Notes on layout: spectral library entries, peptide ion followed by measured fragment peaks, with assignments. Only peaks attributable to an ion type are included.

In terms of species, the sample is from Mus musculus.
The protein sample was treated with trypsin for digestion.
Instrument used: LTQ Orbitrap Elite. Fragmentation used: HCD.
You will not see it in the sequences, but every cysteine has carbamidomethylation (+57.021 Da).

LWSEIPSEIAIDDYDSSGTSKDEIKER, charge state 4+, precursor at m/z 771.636
922.923 (999) <y16^2+>
1014.985 (627) <y18^2+>
979.466 (609) <y17^2+>
300.175 (465) <b2>
217.085 (419) <SE internal>
865.408 (385) <y15^2+>
272.180 (379) <a2>
314.139 (372) <PSE internal>
668.848 (347) <y12^2+>
807.895 (339) <y14^2+>
942.469 (328) <b8>
296.128 (291) <PSE-H2O internal>
629.338 (280) <b5>
726.366 (265) <y13^2+>
427.224 (262) <SEIP internal>
136.078 (254) <immonium Y>
175.121 (242) <y1>
330.170 (222) <SEI internal>
516.252 (219) <b4>
1228.100 (208) <y22^2+>
157.136 (194) <IA-CO internal>
674.394 (192) <y5>
159.094 (184) <immonium W>
1071.528 (164) <y19^2+>
819.066 (157) <y22^3+>
789.421 (156) <y6>
185.095 (154) <PS internal>
1336.690 (152) <y12>
1162.620 (144) <y10>
185.131 (136) <IA internal>
432.262 (133) <y3>
1004.552 (131) <y8>
601.345 (129) <a5>
1006.481 (123) <y18-NH3^2+>
1179.571 (108) <y21^2+>
167.084 (106) <PS-H2O internal>
545.350 (106) <y4>
913.917 (105) <y16-H2O^2+>
625.330 (104) <y11^2+>
189.090 (96) <TS internal>
1249.656 (93) <y11>
304.166 (81) <y2>
157.100 (77) <PS-CO internal>
1451.718 (73) <y13>
Certainty: fairly high

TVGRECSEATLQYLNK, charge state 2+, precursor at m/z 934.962
129.102 (999) <y1-H2O>
261.156 (969) <y2>
1332.621 (639) <b12>
374.239 (459) <y3>
1204.564 (417) <b11>
537.304 (409) <y4>
136.076 (409) <immonium Y>
147.113 (382) <y1>
926.450 (310) <precursor-NH3^2+>
1091.481 (303) <b10>
244.129 (302) <y2-NH3>
1496.691 (268) <b13 iso1>
173.128 (265) <a2>
990.432 (264) <b9>
1495.688 (260) <b13>
537.236 (249) <b10-H2O^2+>
1608.765 (248) <b14>
666.815 (243) <b12^2+>
1177.564 (236) <a11 iso1>
546.242 (228) <b10^2+>
919.393 (221) <b8>
593.779 (196) <b11-H2O^2+>
130.086 (184) <y1-NH3>
748.341 (182) <b13^2+>
1176.570 (168) <a11>
1581.776 (167) <a14 iso1>
1467.683 (162) <a13>
665.364 (160) <y5>
1580.773 (158) <a14>
201.124 (147) <b2>
Certainty: high